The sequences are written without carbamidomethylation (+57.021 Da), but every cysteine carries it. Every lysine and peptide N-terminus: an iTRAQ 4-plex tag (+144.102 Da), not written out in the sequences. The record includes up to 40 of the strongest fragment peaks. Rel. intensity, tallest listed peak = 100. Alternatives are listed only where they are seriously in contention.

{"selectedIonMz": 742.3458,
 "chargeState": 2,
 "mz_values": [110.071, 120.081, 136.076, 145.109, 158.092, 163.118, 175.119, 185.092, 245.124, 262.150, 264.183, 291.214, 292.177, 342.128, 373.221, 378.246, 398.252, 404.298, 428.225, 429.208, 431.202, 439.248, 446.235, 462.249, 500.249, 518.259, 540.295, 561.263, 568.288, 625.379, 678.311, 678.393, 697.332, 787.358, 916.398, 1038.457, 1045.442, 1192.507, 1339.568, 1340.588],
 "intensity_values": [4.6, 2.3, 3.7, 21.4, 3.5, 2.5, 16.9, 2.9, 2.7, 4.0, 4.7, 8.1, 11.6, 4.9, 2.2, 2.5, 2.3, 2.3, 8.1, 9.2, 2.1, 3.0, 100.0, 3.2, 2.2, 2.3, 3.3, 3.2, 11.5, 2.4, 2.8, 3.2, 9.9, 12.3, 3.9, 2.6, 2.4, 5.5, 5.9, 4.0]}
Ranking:
* FFEEPEDPSSR (99%)
Modified residues: only the fixed ones; Mass error: +1.5 ppm; Backbone bonds with an ion: 8 of 10; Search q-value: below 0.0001; Protein match: Serine/threonine-protein phosphatase 2A 55 kDa regulatory subunit B delta isoform (Ppp2r2d, Q925E7); Precursor neutral mass: 1482.677 Da; Order taken from the database: P5-E6, P8-S9
What each peak is: {"175.119": "y1", "262.150": "y2", "446.235": "y4", "561.263": "y5", "787.358": "y7", "916.398": "y8", "1045.442": "y9", "1192.507": "y10", "292.177": "b1", "439.248": "b2", "568.288": "b3", "697.332": "b4", "1038.457": "b7", "158.092": "y1-NH3", "245.124": "y2-NH3", "428.225": "y4-H2O", "429.208": "y4-NH3", "264.183": "a1", "540.295": "a3", "185.092": "int. PS", "342.128": "int. PED", "120.081": "immonium F", "145.109": "intact tag"}

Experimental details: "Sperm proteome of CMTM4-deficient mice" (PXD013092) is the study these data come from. organism=Mus musculus. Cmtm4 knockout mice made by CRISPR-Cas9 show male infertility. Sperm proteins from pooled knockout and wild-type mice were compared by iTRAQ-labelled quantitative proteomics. Experimental condition: material: sperm; itraq mix: Cmtm4 knockout and wild type. Digestion of the proteins employed trypsin. What were the spectra measured on? Q Exactive.